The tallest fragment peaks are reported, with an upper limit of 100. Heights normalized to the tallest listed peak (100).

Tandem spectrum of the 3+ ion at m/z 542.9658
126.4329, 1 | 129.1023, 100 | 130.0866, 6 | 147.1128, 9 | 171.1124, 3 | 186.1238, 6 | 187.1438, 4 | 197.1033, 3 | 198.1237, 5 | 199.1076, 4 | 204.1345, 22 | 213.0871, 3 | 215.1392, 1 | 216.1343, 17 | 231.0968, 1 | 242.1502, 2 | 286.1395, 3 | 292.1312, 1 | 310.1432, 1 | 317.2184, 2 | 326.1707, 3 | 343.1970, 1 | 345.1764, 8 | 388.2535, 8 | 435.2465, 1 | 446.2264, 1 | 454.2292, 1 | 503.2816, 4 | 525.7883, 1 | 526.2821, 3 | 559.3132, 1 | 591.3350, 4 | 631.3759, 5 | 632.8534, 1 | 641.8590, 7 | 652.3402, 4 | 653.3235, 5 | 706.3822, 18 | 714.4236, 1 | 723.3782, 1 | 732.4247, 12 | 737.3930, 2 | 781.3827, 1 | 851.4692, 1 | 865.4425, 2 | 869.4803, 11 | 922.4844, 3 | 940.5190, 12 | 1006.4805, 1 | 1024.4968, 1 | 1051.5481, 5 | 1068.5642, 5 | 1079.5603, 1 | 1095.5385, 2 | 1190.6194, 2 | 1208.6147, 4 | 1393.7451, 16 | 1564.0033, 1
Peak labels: 147.1128 is y1 +K, 204.1345 is y2 +G, 317.2184 is y3 +L, 388.2535 is y4 +A, 503.2816 is y5 +D, 631.3759 is y6 +K, 732.4247 is y7 +T, 869.4803 is y8 +H, 435.2465 is y8++, 940.5190 is y9 +A, 591.3350 is y11++ +IQ, 641.8590 is y12++ +T, 706.3822 is y13++ +E, 216.1343 is b2 +SK, 345.1764 is b3 +E, 446.2264 is b4 +T, 559.3132 is b5 +I, 129.1023 is y1-H2O, 130.0866 is y1-NH3, 186.1238 is y2-H2O, 851.4692 is y8-H2O, 1051.5481 is y10-NH3, 525.7883 is y10-H2O++, 526.2821 is y10-NH3++, 632.8534 is y12-H2O++, 1393.7451 is y13-H2O, 198.1237 is b2-H2O, 199.1076 is b2-NH3, 171.1124 is int. LG, 187.1438 is int. TI-CO, 213.0871 is int. ET-H2O, 215.1392 is int. TI, 231.0968 is int. ET, 242.1502 is int. IQ, 343.1970 is int. TIQ
Interpretation: SKETIQAHTKDALGK, probability 99%
Modified residues: none
Elemental formula: C69H119N21O24
Mass error: +1.2 ppm
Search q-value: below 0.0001
Protein: aldehyde dehydrogenase (NAD(+)) (SMACR_03754, A0A8S8ZIJ7)
Residues: 314-328
Taxon: Sordaria macrospora
Precursor neutral mass: 1625.876 Da
Stretches of unproven order: S1-K2

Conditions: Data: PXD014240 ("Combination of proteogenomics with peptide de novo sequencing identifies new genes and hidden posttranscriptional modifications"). Source organism: Sordaria macrospora. Digestion was done with trypsin.